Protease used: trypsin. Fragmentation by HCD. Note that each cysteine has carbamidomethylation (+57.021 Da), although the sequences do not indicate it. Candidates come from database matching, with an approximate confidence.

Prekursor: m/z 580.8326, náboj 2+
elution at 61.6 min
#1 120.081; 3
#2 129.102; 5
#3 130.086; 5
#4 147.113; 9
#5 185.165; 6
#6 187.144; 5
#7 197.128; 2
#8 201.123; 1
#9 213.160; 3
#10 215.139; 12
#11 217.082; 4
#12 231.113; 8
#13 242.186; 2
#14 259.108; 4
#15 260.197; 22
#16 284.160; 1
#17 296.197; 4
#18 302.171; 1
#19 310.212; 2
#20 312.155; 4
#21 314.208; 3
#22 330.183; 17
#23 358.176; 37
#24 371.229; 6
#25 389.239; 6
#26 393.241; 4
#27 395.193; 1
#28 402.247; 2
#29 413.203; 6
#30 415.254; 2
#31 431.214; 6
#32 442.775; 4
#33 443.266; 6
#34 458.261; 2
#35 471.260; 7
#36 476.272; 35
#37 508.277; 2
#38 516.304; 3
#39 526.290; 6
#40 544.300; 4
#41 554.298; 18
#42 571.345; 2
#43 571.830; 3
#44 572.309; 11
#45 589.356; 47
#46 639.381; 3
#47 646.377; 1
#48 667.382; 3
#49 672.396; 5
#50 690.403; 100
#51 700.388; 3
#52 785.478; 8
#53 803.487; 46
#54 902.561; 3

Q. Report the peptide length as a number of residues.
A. Length: 10 residues.

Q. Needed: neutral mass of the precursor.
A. 1159.651 Da [(m/z − 1.00728) × 2].

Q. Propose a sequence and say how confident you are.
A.
1) (-17.03)-QFVLTLSELK, 99%

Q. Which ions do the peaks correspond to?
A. Imm-F = 120.081, y1-H2O = 129.102, y1-NH3 = 130.086, y1 = 147.113, internal-VL-CO = 185.165, internal-LT-CO = 187.144, internal-LT-H2O = 197.128, internal-LS = 201.123, internal-VL = 213.160, internal-LT = 215.139, internal-SE = 217.082, a2 = 231.113, y2-H2O = 242.186, b2 = 259.108, y2 = 260.197, internal-TLS-H2O = 284.160, internal-VLT-H2O = 296.197, internal-TLS = 302.171, internal-VLT = 314.208, a3 = 330.183, b3 = 358.176, y3-H2O = 371.229, y3 = 389.239, y7-H2O++ = 393.241, y7++ = 402.247, internal-LTLS = 415.254, internal-TLSE = 431.214, y8-H2O++ = 442.775, y8-NH3++ = 443.266, y4-H2O = 458.261, b4 = 471.260, y4 = 476.272, b5-H2O = 554.298, y5-H2O = 571.345, parent-H2O++ = 571.830, b5 = 572.309, y5 = 589.356, b6-H2O = 667.382, y6-H2O = 672.396, y6 = 690.403, y7-H2O = 785.478, y7 = 803.487, y8 = 902.561

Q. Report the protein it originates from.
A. DNA-directed RNA polymerase III subunit RPC5 (POLR3E, Q9NVU0), residues 573 to 582.

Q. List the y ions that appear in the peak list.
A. y1, y2, y3, y4, y5, y6, y7 and y8.

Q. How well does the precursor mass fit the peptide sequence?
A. Theoretical m/z 580.8317; mass error +1.5 ppm.

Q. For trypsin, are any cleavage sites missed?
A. It has none.